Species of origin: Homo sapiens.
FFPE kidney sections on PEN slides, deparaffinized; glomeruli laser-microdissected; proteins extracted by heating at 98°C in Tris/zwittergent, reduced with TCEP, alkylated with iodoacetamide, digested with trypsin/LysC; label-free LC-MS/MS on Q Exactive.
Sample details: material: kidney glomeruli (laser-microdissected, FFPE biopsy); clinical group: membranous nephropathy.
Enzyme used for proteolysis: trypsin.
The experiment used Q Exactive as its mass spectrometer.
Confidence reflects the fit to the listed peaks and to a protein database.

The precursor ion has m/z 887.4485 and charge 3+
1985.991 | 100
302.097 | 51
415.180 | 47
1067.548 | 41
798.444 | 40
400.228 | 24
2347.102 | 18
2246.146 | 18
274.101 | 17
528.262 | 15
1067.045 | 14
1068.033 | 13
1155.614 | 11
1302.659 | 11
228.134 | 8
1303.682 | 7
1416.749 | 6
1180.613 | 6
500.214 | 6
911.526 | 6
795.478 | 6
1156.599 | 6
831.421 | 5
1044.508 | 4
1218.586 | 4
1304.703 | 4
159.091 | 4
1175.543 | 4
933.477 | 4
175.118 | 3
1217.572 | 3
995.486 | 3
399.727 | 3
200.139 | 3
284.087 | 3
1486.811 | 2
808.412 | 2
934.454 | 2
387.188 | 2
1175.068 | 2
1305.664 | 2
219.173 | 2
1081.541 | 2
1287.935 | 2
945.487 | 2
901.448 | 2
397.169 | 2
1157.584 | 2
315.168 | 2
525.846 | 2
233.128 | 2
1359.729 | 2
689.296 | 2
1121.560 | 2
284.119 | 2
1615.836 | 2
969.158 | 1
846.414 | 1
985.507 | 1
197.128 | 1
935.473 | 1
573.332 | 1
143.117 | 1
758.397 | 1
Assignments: y1 +R at 175.118; y4 +PGA at 400.228; y8 at 795.478; y12 at 1155.614; y13 +F at 1302.659; y15 +AL at 1486.811; y16 +E at 1615.836; y16++ at 808.412; y17++ +W at 901.448; y19 +PS at 1985.991; y20++ +F at 1067.045; y21 +L at 2246.146; b2 +(+57.02)-DE at 302.097; b3 +L at 415.180; b4 +L at 528.262; b2-H2O at 284.087; b3-H2O at 397.169; a2 at 274.101; a3 at 387.188; internal PSWE at 500.214; imm. W at 159.091
Peptide: (+57.02)-DELLFPSWEALFSGSEGPLKPGAR, probability 0.65; else DE(+57.02)LLFPSWEALFSGSEGPLKPGAR, probability 0.05
The doubt is over which residue is modified.